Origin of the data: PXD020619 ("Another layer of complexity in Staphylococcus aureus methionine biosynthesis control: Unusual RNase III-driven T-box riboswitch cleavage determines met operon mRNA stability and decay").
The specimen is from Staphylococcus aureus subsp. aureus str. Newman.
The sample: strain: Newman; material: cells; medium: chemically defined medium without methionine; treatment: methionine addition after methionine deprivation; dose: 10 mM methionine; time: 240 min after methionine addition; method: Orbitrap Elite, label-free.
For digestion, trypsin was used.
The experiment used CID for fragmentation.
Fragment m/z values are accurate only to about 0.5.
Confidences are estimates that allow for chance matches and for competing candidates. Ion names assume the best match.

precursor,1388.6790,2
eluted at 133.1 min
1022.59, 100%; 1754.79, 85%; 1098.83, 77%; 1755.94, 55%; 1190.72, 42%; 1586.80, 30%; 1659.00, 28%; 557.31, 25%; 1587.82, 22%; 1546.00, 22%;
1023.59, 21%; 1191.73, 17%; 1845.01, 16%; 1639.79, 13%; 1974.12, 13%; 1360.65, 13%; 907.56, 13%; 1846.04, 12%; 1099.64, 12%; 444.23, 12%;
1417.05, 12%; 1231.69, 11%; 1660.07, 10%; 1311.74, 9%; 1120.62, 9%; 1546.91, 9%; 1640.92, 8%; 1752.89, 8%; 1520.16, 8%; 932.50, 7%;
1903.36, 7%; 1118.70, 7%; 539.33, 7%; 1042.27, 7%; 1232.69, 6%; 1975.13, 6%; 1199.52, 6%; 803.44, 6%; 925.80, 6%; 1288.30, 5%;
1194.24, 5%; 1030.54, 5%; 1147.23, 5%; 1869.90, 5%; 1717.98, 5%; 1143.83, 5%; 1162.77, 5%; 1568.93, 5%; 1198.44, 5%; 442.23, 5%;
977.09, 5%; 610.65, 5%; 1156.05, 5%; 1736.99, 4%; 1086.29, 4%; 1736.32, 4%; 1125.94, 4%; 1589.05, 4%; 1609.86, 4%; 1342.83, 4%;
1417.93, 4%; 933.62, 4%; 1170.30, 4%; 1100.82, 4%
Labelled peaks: 444.23 (y4); 539.33 (y5-18); 557.31 (y5); 803.44 (y7); 907.56 (b8); 932.50 (y8); 933.62 (y8 13C); 1022.59 (b9); 1023.59 (b9 13C); 1042.27 (y19(2+)); 1098.83 (y20(2+)); 1118.70 (y10); 1147.23 (y21-18(2+)); 1156.05 (y21(2+)); 1162.77 (a11); 1190.72 (b11); 1191.73 (b11 13C); 1231.69 (y11); 1232.69 (y11 13C); 1342.83 (y12-18); 1360.65 (y12); 1417.05 (b13); 1417.93 (b13 13C); 1546.00 (b14); 1546.91 (b14 13C); 1568.93 (y14-18); 1586.80 (y14); 1587.82 (y14 13C); 1639.79 (y15-18); 1659.00 (b15); 1660.07 (b15 13C); 1736.99 (y16-18); 1754.79 (y16); 1755.94 (y16 13C); 1845.01 (b17); 1846.04 (b17 13C); 1869.90 (y17); 1974.12 (b18); 1975.13 (b18 13C)
Proposed sequence: (pyro)-QLLQDLGRDPAPEEIGEEMDLPAEK (0.90)
PTMs: cyclisation to pyroglutamate on the N-terminus | Elemental formula: C119H190N30O44S | Theoretical neutral mass: 2775.3273 Da | Error: +5.8 ppm | Intensity explained: 84% | Cleavages seen: 13 of 24 | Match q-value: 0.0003 | Protein: RNA polymerase sigma factor SigA (sigA, P0A0I8) | Observed mass: 2775.343 Da | Order not fixed by the main ion series: Q1-Q4, G7-R8, P10-A11, P12-E13, G16-E17, M19-D20, P22-K25